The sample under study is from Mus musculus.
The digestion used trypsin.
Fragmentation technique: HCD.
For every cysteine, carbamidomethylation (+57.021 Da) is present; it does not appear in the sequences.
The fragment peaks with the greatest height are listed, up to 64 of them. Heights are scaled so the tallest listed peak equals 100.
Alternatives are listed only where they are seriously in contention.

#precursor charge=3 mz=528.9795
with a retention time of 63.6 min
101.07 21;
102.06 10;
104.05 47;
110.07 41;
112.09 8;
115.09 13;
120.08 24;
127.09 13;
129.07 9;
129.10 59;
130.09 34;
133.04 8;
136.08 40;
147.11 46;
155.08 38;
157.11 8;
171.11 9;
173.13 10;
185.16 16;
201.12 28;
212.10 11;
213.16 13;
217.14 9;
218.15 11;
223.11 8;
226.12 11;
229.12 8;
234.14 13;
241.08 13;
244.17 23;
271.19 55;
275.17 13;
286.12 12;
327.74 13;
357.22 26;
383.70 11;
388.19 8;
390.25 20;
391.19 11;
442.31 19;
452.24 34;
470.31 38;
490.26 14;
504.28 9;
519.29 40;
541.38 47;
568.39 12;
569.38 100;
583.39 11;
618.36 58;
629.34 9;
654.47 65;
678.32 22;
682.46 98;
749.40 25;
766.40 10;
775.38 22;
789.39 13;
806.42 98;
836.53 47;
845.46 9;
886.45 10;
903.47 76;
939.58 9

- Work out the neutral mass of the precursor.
  Applying (m/z − 1.00728) × 3 yields 1583.917 Da.

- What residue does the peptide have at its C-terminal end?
  K = lysine.

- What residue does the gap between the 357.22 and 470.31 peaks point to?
  The difference is 113.09, which corresponds to leucine or isoleucine (L/I), residue mass 113.08.

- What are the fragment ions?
  569.38: b5, 682.46: b6, 806.42: y7, 903.47: y8, 654.47: a6, 129.10: y1-H2O, 618.36: y5, 104.05: M immonium, 541.38: a5, 836.53: b8, 147.11: y1, 519.29: y4, 470.31: b4, 155.08: int(PG), 130.09: y1-NH3, 452.24: y8++, 201.12: b2, 357.22: b3, 749.40: y6, 390.25: y3, 442.31: a4, 185.16: int(LV-CO), 213.16: int(LV), 127.09: int(PG-CO), 789.39: y7-NH3, 234.14: y2, 286.12: int(PGM), 102.06: E immonium, 886.45: y8-NH3, 173.13: a2, 112.09: R-NH3 immonium, 229.12: int(VE)

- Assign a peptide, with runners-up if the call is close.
  1. VTRLVLPGMVERSK | 0.99

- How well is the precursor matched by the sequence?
  The theoretical value, m/z 528.9800, yields a relative error of -0.9 ppm.

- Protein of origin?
  Very-long-chain 3-oxoacyl-CoA reductase (Hsd17b12, O70503), residues 168 to 181.